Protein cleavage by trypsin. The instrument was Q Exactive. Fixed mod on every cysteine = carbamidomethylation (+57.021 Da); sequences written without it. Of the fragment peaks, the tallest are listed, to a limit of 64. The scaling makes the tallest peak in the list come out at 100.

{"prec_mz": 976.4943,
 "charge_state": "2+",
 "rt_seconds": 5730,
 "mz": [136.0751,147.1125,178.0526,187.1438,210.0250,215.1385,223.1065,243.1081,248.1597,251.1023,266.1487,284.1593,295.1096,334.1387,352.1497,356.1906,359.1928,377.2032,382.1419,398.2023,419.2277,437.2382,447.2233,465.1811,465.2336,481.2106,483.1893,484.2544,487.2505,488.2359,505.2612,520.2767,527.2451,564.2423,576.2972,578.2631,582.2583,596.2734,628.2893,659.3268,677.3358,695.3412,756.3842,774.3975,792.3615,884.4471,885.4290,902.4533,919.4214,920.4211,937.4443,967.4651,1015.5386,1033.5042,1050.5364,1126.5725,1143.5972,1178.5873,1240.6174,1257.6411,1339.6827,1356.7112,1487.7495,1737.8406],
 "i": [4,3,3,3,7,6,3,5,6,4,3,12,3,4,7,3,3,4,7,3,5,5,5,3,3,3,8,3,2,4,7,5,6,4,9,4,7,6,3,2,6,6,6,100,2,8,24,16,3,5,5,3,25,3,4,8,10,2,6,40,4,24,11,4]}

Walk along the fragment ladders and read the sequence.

With a charge of 2+, the precursor at m/z 976.4943 amounts to 1950.974 Da as a neutral molecule.

y series, C-terminal end first, starting from the mass of water plus a proton (19.018):
y1 147.1125: +128.0947 = K
y2 248.1597: +101.0472 = T
y3 377.2032: +129.0435 = E
y4 505.2612: +128.0580 = Q
y5 576.2972: +71.0360 = A
y7 774.3975: +198.1003 = a gap that may be P + T (this step gives no order)
y8 902.4533: +128.0558 = Q
y9 1015.5386: +113.0853 = L/I
y10 1143.5972: +128.0586 = Q
y11 1257.6411: +114.0439 = N
y12 1356.7112: +99.0701 = V
y13 1487.7495: +131.0383 = M
y15 1737.8406: +250.0911 = a gap that may be S + Y (this step gives no order)
From the final y ion to the full peptide (MH+): 214.14 = a gap that may be L/I + T (this step gives no order)

b series, N-terminal end first, starting from the mass of a proton (1.007):
b2 215.1385: +214.1312 = a gap that may be L/I + T (this step gives no order)
b4 465.2336: +250.0951 = a gap that may be S + Y (this step gives no order)
b5 596.2734: +131.0398 = M
b6 695.3412: +99.0678 = V
b8 937.4443: +242.1031 = a gap that may be N + Q (this step gives no order)
b9 1050.5364: +113.0921 = L/I
b10 1178.5873: +128.0509 = Q

The steps fix <214.1312><250.0951>MVNQLQ<198.1003>AQETK, where a mass stands for residues that they leave open. Read L as L or I.

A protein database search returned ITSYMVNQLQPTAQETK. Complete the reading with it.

IT accounts for the 214.1312 gap (calc. 214.132).
SY accounts for the 250.0951 gap (calc. 250.095).
PT accounts for the 198.1003 gap (calc. 198.100).
The peptide's calculated mass is 1950.972 Da.

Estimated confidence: high, 99%
Ions assigned:
136.0751 → imm(Y)
147.1125 → y1
187.1438 → a2
215.1385 → b2
223.1065 → internal SY-CO
243.1081 → internal NQ
248.1597 → y2
251.1023 → internal SY
284.1593 → b3-H2O
295.1096 → internal YM
334.1387 → internal TSY-H2O
352.1497 → internal TSY
356.1906 → internal NQL
359.1928 → y3-H2O
377.2032 → y3
382.1419 → internal SYM
398.2023 → internal QPTA
437.2382 → a4
447.2233 → b4-H2O
465.2336 → b4
481.2106 → internal SYMV
483.1893 → internal TSYM
487.2505 → y4-H2O
488.2359 → y4-NH3
505.2612 → y4
527.2451 → internal PTAQE
576.2972 → y5
578.2631 → b5-H2O
596.2734 → b5
628.2893 → internal PTAQET
695.3412 → b6
756.3842 → y7-H2O
774.3975 → y7
792.3615 → b7-NH3
884.4471 → y8-H2O
885.4290 → y8-NH3
902.4533 → y8
920.4211 → b8-NH3
937.4443 → b8
1015.5386 → y9
1033.5042 → b9-NH3
1050.5364 → b9
1126.5725 → y10-NH3
1143.5972 → y10
1178.5873 → b10
1240.6174 → y11-NH3
1257.6411 → y11
1339.6827 → y12-NH3
1356.7112 → y12
1487.7495 → y13
1737.8406 → y15